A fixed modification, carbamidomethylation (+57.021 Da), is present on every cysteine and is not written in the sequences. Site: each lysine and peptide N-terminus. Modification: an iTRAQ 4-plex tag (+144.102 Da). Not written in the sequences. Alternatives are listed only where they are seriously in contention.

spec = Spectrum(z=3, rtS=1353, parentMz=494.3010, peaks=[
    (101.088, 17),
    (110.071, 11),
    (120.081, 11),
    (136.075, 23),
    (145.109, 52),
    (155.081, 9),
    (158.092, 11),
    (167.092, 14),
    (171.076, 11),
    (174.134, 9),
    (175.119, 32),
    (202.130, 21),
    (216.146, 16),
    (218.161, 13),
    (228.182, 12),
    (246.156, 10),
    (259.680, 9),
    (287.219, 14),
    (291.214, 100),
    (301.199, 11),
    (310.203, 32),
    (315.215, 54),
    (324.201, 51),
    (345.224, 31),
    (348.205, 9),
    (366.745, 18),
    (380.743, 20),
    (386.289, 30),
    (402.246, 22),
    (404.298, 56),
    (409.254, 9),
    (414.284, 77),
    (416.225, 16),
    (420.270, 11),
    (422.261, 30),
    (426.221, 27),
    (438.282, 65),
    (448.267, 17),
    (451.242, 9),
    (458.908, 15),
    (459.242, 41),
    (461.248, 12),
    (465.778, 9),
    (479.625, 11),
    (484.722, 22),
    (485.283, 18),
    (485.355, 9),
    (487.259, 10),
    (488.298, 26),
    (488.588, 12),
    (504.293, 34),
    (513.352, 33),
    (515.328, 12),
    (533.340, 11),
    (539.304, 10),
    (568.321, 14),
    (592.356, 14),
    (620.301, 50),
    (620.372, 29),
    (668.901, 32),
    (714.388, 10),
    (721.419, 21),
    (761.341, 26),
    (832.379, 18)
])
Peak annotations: 145.109 [intact tag] | 218.161 [a1] | 246.156 [b1] | 259.680 [b2^2] | 291.214 [y1] | 324.201 [b3^2] | 380.743 [b4^2] | 386.289 [y2-H2O] | 404.298 [y2] | 422.261 [b5-H2O^2] | 465.778 [b6-H2O^2] | 488.298 [prec-H2O^3] | 515.328 [y3-H2O] | 533.340 [y3] | 539.304 [b7^2] | 620.372 [y4] | 721.419 [y5]
Leading candidate: TKELTSELK
Confidence: almost certain
Modified residues: only the fixed ones
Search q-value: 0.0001
Protein's organism: Homo sapiens
Stretches of unproven order: none

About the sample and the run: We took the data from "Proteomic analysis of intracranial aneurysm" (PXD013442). Sample origin: Homo sapiens. The sample: material: brain vessel tissue; groups in itraq mix: control and three intracranial aneurysm subgroups (pooled). Digestion was done with trypsin. Fragmentation by HCD; spectra measured on LTQ Orbitrap.